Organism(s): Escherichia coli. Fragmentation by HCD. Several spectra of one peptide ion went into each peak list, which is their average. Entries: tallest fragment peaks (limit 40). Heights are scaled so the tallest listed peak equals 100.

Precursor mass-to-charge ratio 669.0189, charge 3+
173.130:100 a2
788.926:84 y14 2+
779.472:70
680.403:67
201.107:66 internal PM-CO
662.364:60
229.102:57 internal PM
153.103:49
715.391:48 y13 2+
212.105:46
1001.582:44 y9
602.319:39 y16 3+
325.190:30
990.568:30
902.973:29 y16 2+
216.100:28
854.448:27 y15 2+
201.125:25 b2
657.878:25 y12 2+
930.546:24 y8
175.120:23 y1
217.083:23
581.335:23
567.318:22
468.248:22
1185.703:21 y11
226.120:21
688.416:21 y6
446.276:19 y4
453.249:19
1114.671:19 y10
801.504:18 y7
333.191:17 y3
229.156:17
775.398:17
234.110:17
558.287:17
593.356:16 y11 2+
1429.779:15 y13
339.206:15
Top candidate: TVPMFN[Deamidated]EALAELNKIASR
Estimated confidence: 99%
Not ruled out: none in contention
Elemental formula: C88H145N23O28S; Theoretical neutral mass: 2004.0350 Da; Residues whose order the peaks leave open: T1-V2, N13-K14, A16-S17